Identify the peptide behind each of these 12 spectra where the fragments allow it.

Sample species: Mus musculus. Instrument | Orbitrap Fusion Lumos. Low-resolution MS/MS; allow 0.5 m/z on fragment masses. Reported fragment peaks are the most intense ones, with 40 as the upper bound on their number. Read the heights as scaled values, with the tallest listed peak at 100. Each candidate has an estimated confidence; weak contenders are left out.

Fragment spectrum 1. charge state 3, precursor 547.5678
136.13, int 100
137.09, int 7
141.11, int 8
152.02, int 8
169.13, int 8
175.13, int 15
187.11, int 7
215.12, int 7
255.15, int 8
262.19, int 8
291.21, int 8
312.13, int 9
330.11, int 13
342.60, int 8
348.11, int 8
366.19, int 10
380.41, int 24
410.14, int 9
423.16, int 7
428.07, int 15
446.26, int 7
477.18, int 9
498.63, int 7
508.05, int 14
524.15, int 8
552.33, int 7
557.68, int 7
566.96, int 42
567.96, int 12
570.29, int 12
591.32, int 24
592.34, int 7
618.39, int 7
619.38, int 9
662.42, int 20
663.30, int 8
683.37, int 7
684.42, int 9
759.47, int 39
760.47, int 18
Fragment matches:
y1	175.13
y2	262.19
y4	477.18
y5	591.32
y6	662.42
y7	759.47
y7 2+	380.41
y12 2+	684.42
b2	187.11
b2-H2O	169.13
b6-H2O	570.29
b7-H2O	683.37
y5 M+1	592.34
y6 M+1	663.30
y7 M+1	760.47
Best candidate: EGSQGELT[+79.9663]PANSQSR, 65%; alternatively EGS[+79.9663]QGELTPANSQSR, 35%

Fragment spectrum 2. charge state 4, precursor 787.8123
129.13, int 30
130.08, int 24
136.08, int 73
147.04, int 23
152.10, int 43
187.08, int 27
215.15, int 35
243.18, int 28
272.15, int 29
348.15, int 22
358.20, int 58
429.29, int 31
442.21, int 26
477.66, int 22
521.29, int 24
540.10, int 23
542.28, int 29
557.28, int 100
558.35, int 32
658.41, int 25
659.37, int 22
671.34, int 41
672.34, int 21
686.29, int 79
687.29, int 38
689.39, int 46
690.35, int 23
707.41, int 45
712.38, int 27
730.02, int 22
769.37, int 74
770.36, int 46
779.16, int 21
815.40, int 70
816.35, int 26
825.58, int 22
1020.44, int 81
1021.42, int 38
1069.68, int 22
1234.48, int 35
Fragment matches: none
Best candidate: no peptide assigned

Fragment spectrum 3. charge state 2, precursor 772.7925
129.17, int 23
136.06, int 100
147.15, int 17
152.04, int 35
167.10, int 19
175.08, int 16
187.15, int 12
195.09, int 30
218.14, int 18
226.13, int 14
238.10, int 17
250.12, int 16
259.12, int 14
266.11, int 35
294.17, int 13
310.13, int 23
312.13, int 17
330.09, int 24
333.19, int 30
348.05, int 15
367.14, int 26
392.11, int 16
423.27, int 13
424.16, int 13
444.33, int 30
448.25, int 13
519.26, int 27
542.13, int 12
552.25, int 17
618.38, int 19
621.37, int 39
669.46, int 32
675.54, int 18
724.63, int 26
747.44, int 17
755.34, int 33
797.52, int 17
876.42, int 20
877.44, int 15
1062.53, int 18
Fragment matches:
y1	175.08
y3	333.19
y4	448.25
y5	519.26
y6	618.38
y7	747.44
y8	876.42
y10	1062.53
Best candidate: ES[+79.9663]GEGEEEVADSAR, 99%

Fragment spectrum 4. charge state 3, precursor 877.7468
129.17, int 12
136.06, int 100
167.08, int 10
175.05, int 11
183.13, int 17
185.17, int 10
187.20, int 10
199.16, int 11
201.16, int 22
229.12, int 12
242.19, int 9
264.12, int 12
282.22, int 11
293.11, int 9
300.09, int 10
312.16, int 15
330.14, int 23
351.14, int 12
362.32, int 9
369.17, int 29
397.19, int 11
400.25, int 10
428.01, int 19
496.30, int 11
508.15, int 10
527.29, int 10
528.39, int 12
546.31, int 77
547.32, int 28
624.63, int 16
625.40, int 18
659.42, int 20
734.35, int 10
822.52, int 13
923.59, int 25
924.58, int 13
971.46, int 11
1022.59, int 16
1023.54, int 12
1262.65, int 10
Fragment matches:
y3	362.32
y5	546.31
y6	659.42
y7	822.52
y8	923.59
y9	1022.59
b2	229.12
b3	330.14
y1-H2O	129.17
y5-H2O	528.39
b3-H2O	312.16
b5-H3PO4	527.29
b9-H3PO4	971.46
a2	201.16
b11-H2O 2+ or b5	625.40
Imm-Y	136.06
y5 M+1	547.32
y8 M+1	924.58
y9 M+1	1023.54
Best candidate: DLTQS[+79.9663]PEMSPTTIQVTYLPSSQK, 45%; alternatively DLTQSPEMS[+79.9663]PTTIQVTYLPSSQK, 30%; alternatively DLT[+79.9663]QSPEMSPTTIQVTYLPSSQK, 15%; alternatively DLTQSPEMSPTT[+79.9663]IQVTYLPSSQK, 5%

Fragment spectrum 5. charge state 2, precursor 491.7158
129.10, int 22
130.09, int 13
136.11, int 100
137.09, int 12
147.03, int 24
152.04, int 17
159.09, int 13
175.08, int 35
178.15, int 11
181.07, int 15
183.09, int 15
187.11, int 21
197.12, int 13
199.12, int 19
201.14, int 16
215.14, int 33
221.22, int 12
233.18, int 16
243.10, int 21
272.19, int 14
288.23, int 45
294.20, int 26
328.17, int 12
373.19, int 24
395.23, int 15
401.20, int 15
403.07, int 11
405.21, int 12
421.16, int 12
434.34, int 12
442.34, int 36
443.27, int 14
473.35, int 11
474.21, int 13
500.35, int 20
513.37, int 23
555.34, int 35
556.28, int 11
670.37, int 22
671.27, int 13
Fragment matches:
y1	175.08
y2	272.19
y3	373.19
y7 2+	434.34
b2	215.14
b3	328.17
y6-H3PO4	670.37
b2-H2O	197.12
a2	187.11
y6-H3PO4 M+1	671.27
Best candidate: DVLDS[+79.9663]TPR, 70%; alternatively DVLDST[+79.9663]PR, 25%

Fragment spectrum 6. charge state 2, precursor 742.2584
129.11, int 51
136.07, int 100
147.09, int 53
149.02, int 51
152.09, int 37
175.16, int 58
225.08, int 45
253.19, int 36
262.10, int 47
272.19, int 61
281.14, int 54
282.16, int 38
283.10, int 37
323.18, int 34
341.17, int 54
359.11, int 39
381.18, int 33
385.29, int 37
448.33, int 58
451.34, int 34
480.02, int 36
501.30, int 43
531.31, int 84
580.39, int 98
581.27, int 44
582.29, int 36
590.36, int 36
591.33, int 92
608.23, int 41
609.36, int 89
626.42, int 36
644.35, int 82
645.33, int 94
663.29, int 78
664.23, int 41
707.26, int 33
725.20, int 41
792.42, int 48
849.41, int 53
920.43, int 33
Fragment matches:
y1	175.16
y2	262.10
y4	448.33
y6	663.29
y7	792.42
y8	920.43
b2	225.08
y6 M+1	664.23
Best candidate: GS[+79.9663]GS[+79.9663]DQESQSVSR, 95%

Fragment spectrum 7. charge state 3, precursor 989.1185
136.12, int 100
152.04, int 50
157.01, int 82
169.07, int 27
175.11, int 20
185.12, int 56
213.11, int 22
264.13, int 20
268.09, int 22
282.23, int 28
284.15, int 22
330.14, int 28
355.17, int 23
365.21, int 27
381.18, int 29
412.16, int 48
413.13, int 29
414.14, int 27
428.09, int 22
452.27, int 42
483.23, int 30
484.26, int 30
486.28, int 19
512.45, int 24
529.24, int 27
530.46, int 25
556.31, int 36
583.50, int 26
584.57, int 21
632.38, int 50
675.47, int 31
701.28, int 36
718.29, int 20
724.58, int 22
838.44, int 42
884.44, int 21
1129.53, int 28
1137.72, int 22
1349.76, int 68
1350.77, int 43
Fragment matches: none
Best candidate: unidentified

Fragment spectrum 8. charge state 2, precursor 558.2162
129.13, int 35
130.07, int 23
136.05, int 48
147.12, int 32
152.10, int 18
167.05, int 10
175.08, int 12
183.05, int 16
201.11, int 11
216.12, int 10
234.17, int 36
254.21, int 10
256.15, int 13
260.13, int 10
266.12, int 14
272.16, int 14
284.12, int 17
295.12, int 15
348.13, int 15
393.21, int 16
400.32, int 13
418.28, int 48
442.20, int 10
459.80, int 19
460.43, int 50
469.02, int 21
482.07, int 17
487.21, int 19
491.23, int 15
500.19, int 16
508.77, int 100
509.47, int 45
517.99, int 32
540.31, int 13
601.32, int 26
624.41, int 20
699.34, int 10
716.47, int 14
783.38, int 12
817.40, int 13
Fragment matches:
y1	147.12
b2	201.11
b3	272.16
b8	783.38
y1-H2O	129.13
y5-H3PO4	487.21
y9-H3PO4	817.40
b2-H2O	183.05
b3-H2O	254.21
precursor-H3PO4 2+	508.77
Best candidate: AEAGDSAT[+79.9663]EGK, 75%; alternatively AEAGDS[+79.9663]ATEGK, 20%

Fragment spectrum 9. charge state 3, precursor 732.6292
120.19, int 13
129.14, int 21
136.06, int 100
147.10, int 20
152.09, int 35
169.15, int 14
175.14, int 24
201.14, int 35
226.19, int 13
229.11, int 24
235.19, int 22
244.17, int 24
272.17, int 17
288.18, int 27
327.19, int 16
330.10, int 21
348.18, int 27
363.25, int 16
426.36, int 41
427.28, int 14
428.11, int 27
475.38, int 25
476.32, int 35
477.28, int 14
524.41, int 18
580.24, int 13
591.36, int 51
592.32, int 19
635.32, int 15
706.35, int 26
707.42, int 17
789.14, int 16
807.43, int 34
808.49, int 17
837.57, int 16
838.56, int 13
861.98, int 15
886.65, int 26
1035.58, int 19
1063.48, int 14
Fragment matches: none
Best candidate: no peptide assigned

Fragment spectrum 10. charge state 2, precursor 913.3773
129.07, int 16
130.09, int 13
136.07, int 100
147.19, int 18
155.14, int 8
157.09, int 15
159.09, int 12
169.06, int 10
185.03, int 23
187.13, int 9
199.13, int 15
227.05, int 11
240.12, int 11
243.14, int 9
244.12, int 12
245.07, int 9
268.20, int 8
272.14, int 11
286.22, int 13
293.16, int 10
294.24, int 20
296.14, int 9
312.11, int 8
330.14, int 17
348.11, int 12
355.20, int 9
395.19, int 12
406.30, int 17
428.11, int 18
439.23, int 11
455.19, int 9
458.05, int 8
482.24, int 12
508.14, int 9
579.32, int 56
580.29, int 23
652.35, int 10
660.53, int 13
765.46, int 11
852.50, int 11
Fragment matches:
y1	147.19
y2	294.24
y3	395.19
y4	482.24
y5	579.32
y6	765.46
y7	852.50
b2	185.03
b3	286.22
y1-H2O	129.07
b3-H2O	268.20
b4-H3PO4	355.20
a2	157.09
Imm-W	159.09
y5 M+1	580.29
Best candidate: LATS[+79.9663]S[+79.9663]PEQSWPSTFK, 55%; alternatively LATSS[+79.9663]PEQS[+79.9663]WPSTFK, 30%; alternatively LAT[+79.9663]SS[+79.9663]PEQSWPSTFK, 10%; alternatively LATS[+79.9663]SPEQS[+79.9663]WPSTFK, 5%

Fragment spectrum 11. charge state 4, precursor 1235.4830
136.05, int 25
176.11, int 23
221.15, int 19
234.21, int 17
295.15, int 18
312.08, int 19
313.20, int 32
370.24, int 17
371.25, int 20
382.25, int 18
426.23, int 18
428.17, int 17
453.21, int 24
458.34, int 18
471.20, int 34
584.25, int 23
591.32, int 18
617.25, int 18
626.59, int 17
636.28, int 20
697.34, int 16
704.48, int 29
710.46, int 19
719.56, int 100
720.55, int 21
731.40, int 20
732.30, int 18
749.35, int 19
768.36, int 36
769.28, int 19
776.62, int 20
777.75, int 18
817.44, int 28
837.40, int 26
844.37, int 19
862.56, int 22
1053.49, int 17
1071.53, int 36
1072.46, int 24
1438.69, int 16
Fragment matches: none
Best candidate: unassigned

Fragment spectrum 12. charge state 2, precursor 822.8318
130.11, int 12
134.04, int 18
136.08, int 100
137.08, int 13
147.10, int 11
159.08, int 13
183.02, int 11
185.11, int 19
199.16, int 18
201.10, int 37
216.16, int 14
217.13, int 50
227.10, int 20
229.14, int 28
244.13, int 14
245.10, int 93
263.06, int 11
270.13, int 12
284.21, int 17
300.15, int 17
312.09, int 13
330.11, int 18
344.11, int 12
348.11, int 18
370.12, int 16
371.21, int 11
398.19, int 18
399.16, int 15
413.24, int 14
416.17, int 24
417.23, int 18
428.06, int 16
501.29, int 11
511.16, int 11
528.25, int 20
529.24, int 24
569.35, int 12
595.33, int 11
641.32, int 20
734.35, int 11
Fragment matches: none
Best candidate: none found